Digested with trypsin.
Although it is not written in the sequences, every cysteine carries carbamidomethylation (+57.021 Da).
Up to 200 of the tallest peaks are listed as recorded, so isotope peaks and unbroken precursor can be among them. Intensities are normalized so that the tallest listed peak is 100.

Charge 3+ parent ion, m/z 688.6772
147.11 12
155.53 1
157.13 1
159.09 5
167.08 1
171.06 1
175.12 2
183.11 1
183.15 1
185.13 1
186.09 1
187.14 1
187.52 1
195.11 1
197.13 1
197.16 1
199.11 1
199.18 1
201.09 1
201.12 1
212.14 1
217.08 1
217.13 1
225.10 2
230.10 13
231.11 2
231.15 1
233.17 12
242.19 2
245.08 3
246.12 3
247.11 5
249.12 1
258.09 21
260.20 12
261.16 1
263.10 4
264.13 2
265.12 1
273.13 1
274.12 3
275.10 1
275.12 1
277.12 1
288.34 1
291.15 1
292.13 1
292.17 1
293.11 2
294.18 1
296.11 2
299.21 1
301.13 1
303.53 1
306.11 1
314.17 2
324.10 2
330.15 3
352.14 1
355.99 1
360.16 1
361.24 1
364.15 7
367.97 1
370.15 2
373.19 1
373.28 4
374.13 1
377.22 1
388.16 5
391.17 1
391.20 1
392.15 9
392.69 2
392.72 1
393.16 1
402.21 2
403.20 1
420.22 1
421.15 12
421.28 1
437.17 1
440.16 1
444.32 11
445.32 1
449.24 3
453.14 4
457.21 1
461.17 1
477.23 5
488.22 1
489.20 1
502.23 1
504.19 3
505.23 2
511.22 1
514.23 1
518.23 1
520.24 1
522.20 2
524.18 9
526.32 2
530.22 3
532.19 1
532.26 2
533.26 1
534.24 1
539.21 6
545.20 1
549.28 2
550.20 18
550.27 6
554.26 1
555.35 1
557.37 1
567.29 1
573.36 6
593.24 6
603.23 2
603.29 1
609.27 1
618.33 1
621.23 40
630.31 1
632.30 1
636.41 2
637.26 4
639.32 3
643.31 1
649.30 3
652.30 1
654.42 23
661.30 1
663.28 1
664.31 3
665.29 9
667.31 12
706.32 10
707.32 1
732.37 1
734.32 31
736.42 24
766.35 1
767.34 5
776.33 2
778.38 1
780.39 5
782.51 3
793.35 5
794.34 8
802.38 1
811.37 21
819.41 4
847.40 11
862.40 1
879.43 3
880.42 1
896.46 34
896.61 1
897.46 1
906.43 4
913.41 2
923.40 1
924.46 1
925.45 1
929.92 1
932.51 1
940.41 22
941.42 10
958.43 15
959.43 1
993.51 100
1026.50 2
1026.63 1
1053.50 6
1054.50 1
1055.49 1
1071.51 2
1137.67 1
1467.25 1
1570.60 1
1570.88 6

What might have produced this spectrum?
* QYKFDEFLPCYEAILK (prob. 99%)

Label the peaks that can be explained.
- int AI-CO, 157.13
- int AI, 185.13
- y3++, 187.14
- int EA, 201.09
- int DE-CO, 217.08
- int PC-CO, 230.10
- y2-H2O, 242.19
- int DE, 245.08
- int EF-CO, 249.12
- int PC, 258.09
- y2, 260.20
- int FD, 263.10
- a2, 264.13
- int YE-CO, 265.12
- b2-H2O, 274.12
- b2-NH3, 275.10
- int EF, 277.12
- b2, 292.13
- int YK, 292.17
- int YE, 293.11
- int CY-CO, 296.11
- int EAI, 314.17
- int CY, 324.10
- int YEA, 364.15
- y3, 373.28
- int FDE-H2O, 374.13
- int KFD, 391.20
- int FDE, 392.15
- b3-H2O, 402.21
- b3-NH3, 403.20
- b3, 420.22
- int PCY, 421.15
- y4, 444.32
- y4 13C, 445.32
- int CYE, 453.14
- int YEAI, 477.23
- int DEFL, 505.23
- int KFDE, 520.24
- int CYEA, 524.18
- int LPCY, 534.24
- int FDEF, 539.21
- b4-H2O, 549.28
- int PCYE, 550.20
- b4-NH3, 550.27
- int YKFD, 554.26
- y5-H2O, 555.35
- b4, 567.29
- y5, 573.36
- y10-H2O++, 618.33
- int PCYEA, 621.23
- b5-H2O, 664.31
- b5-NH3, 665.29
- int PCYEAI, 734.32
- y6, 736.42
- b6-H2O, 793.35
- b6-NH3, 794.34
- b6, 811.37
- y7-NH3, 879.43
- y7, 896.46
- y7 13C, 897.46
- b7-H2O, 940.41
- b7-H2O 13C, 941.42
- b7, 958.43
- b7 13C, 959.43
- y8, 993.51
- b8-H2O, 1053.50
- b8-H2O 13C, 1054.50
- b8, 1071.51
Probable second peptide in the scan: FIYSHYPFDENWQMLKPPVTLK/4 at m/z 689.10, with b2 261.16, y3 361.24, y5 557.37, y6 654.42, y7 782.51, y9 1026.63, b8 1055.49